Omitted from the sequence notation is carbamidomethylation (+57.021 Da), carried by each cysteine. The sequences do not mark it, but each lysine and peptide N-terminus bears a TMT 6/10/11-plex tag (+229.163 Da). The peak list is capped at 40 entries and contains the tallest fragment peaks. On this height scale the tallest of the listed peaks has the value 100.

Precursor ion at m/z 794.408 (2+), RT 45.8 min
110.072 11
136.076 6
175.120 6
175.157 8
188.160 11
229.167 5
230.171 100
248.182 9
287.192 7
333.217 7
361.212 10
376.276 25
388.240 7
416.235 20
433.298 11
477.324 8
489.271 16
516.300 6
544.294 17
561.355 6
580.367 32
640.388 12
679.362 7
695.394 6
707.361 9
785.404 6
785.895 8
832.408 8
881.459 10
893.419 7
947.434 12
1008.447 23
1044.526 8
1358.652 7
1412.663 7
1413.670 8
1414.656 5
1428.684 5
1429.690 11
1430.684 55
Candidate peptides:
1) GEQYGEDFGK (very high, 99%)
Matched intensity: 58% | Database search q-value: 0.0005 | Cleavage: one end was not made by the enzyme | Residues the ladder does not order: G5-E6
Fragment ions:
m/z 136.076: Y immonium
m/z 230.171: whole tag
m/z 287.192: b1
m/z 376.276: y1
m/z 388.240: a2
m/z 416.235: b2
m/z 433.298: y2
m/z 516.300: a3
m/z 544.294: b3
m/z 580.367: y3
m/z 679.362: a4
m/z 695.394: y4
m/z 707.361: b4
m/z 785.404: precursor-H2O++
m/z 785.895: precursor-NH3++
m/z 881.459: y6
m/z 893.419: b6
m/z 1008.447: b7
m/z 1044.526: y7

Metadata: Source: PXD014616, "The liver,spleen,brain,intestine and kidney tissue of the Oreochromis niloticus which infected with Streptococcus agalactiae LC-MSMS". organism=Oreochromis niloticus niloticus. Recorded for this sample: fraction: 5. Digest: trypsin. For these measurements the instrument was Q Exactive and fragmentation was done by HCD.